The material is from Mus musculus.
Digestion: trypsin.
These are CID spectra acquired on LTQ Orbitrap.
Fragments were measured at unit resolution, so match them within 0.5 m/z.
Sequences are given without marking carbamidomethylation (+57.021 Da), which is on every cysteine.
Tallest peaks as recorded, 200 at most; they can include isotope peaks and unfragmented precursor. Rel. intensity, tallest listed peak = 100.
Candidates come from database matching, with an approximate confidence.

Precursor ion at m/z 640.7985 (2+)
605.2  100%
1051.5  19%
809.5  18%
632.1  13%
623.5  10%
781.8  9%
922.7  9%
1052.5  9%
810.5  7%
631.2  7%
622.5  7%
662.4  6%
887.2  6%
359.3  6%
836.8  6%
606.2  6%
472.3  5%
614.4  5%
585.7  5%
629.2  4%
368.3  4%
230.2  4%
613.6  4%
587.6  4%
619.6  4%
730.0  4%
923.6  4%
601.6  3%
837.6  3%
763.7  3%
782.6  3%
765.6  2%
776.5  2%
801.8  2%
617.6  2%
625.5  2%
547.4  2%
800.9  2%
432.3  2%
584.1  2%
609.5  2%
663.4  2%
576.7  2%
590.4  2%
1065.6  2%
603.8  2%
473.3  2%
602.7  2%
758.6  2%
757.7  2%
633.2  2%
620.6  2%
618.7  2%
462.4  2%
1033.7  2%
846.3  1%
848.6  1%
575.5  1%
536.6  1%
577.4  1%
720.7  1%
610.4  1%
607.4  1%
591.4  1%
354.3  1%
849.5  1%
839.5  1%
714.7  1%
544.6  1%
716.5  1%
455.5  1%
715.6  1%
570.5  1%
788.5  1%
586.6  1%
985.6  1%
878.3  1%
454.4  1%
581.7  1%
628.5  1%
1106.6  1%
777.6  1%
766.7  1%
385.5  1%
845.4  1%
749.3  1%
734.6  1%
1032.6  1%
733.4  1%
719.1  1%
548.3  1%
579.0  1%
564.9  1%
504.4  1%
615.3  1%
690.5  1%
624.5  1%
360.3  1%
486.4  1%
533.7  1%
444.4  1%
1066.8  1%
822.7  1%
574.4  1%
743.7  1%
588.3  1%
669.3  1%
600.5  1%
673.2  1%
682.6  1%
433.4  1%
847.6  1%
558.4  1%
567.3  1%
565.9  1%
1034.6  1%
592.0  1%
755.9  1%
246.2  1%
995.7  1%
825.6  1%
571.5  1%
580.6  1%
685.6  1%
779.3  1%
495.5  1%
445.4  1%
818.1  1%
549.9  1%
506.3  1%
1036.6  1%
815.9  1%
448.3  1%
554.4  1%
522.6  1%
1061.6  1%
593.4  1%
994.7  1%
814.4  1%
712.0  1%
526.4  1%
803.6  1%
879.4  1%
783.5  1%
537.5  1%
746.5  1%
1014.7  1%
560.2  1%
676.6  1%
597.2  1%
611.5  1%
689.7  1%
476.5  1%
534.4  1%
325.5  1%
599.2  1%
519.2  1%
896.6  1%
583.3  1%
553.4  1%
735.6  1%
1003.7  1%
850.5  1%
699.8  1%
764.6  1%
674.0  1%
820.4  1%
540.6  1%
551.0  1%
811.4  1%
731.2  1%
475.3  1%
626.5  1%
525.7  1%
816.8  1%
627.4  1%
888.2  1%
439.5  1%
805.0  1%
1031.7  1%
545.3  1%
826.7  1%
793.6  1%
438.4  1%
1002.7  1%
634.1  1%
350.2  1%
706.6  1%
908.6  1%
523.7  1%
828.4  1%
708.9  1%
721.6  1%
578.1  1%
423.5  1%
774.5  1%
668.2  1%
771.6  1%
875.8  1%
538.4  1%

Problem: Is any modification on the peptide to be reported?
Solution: None to report.

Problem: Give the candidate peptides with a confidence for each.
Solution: TQEIFDDWAR
Assignment confidence: 0.99

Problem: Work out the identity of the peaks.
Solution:
432.3	y3
547.4	y4
662.4	y5
809.5	y6
922.7	y7
1051.5	y8
230.2	b2
359.3	b3
472.3	b4
601.6	b5-H2O
632.1	p-H2O++
360.3	b3 iso1
473.3	b4 iso1
548.3	y4 iso1
663.4	y5 iso1
810.5	y6 iso1
923.6	y7 iso1
1052.5	y8 iso1